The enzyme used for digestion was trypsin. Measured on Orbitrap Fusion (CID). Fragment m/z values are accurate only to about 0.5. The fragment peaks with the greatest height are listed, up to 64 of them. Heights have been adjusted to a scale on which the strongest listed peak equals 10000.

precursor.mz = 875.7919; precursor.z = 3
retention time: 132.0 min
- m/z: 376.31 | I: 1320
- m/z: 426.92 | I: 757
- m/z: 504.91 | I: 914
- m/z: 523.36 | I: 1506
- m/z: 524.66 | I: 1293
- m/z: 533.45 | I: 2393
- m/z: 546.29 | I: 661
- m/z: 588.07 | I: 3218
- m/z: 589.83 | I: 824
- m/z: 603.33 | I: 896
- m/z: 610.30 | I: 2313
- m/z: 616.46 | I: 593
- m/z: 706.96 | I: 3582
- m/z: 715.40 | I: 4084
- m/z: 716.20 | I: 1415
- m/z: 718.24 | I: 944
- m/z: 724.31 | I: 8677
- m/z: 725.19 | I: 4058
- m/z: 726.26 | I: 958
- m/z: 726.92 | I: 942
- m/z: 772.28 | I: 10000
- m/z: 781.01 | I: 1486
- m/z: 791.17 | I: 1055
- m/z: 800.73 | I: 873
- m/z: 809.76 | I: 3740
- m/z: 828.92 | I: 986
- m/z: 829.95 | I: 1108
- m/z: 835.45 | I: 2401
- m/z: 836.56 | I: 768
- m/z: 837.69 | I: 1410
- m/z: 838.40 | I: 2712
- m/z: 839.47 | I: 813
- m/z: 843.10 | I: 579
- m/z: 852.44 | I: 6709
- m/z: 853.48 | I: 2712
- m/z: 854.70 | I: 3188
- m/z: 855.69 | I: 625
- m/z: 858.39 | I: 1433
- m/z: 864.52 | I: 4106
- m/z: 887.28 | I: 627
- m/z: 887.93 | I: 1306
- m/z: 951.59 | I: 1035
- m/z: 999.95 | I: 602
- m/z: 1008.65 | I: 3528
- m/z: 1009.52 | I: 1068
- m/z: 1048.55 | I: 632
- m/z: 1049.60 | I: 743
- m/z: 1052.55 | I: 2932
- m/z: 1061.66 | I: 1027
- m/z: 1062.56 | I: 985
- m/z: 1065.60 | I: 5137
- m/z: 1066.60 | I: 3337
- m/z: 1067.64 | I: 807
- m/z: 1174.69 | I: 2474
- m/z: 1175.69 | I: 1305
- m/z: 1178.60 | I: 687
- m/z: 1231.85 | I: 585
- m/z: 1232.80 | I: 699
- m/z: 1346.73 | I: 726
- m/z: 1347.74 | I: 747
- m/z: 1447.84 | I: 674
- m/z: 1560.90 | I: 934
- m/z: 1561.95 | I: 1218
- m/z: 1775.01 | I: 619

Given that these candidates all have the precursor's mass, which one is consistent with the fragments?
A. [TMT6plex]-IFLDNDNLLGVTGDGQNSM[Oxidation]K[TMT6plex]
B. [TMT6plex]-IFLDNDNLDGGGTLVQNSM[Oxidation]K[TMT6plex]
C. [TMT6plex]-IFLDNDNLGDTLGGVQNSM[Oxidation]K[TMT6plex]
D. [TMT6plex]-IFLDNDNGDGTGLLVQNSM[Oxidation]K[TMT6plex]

Answer: C
In terms of matched b and y ions, the counts are 12 for A, 15 for B, 23 for C and 13 for D.

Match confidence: 0.99
Fragment assignments:
772.28: b12-H2O^2
724.31: y4 or b11^2
852.44: y5
1065.60: y8
715.40: b11-H2O^2
809.76: b13^2
1008.65: y7 or b17^2
1066.60: y8 M+1
588.07: b8^2
838.40: b14^2
853.48: y5 M+1
1174.69: b8
835.45: y5-NH3
533.45: y8^2
610.30: y3
523.36: y2
781.01: b12^2
376.31: y1
887.93: b15^2
1175.69: b8 M+1
951.59: y6
1061.66: b7
828.92: b14-H2O^2
1560.90: b12
504.91: y7^2
603.33: b3
800.73: b13-H2O^2
589.83: y9^2
836.56: y5-NH3 M+1
426.92: y5^2
1347.74: b10 M+1
1346.73: b10
1178.60: y9
1447.84: b11
1048.55: y8-NH3
616.46: b9^2
1231.85: b9